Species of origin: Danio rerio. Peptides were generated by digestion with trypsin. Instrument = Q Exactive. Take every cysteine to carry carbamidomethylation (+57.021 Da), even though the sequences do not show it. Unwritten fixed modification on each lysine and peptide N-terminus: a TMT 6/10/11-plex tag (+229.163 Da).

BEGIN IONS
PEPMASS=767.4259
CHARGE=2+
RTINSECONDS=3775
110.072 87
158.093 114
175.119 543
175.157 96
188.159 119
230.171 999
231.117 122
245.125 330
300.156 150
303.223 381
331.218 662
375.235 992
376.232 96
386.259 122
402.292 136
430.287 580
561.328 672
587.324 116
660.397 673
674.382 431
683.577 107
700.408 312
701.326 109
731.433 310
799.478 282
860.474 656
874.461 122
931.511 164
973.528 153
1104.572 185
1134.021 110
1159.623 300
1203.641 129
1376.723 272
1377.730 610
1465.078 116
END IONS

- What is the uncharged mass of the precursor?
  The m/z less the proton mass (1.00728), all multiplied by 2, is 1532.837 Da.

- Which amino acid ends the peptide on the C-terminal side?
  Arginine, i.e. R.

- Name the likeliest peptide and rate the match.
  TVMVAEALDISR - confident

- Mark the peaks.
  175.119 -> y1 | 375.235 -> y3 | 674.382 -> y6 | 874.461 -> y8 | 973.528 -> y9 | 1104.572 -> y10 | 1203.641 -> y11 | 331.218 -> b1 | 430.287 -> b2 | 561.328 -> b3 | 660.397 -> b4 | 731.433 -> b5 | 860.474 -> b6 | 931.511 -> b7 | 1159.623 -> b9 | 158.093 -> y1-NH3 | 245.125 -> y2-NH3 | 303.223 -> a1 | 402.292 -> a2 | 231.117 -> int(VM) | 300.156 -> int(VAE) | 230.171 -> intact tag

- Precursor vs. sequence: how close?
  With a calculated m/z of 767.4290, the error comes to -4.1 ppm.